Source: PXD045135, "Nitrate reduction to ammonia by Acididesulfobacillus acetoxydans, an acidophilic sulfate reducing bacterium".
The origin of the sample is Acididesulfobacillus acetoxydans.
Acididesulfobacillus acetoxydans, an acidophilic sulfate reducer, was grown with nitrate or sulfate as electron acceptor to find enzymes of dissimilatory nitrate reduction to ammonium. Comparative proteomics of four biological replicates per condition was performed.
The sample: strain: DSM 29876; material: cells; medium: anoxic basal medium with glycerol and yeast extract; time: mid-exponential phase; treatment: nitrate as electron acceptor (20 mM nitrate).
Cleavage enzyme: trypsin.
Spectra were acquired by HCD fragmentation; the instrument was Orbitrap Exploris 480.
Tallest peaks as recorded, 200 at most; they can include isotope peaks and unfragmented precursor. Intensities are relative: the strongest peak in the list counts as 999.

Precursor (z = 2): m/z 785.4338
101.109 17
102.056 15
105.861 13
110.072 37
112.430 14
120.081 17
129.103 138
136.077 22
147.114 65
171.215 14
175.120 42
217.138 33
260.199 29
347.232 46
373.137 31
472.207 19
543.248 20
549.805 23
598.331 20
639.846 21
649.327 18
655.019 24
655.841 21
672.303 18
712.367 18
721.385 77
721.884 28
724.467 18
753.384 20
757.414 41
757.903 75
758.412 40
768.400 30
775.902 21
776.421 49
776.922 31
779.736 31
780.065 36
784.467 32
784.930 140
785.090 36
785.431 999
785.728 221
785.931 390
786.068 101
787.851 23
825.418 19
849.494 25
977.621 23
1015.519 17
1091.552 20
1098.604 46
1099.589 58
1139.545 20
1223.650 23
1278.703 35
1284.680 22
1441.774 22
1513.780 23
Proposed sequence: KYGEDKFEIISLK
Confidence: confident, 99%
Alternatives: none
Formula: C73H116N16O22
Theoretical neutral mass: 1568.8450 Da
Share of listed intensity explained: 60%
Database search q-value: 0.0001
Protein's organism: Acididesulfobacillus acetoxydans
Stretches of unproven order: G3-D5, F7-I10
Labelled peaks: a1 = 101.109; imm(E) = 102.056; imm(F) = 120.081; y1-18 = 129.103; imm(Y) = 136.077; y1 = 147.114; y2 = 260.199; y3 = 347.232; y11^2 = 639.846; b11^2 = 655.841; b12^2 = 712.367; y12^2 = 721.385; y12^2 iso1 = 721.884; p-18^2 = 776.421; p-18^2 iso1 = 776.922; p^2 = 785.431; p^2 iso1 = 785.931; y7 = 849.494; y8 = 977.621; b10 = 1223.650; y11 = 1278.703; y12 = 1441.774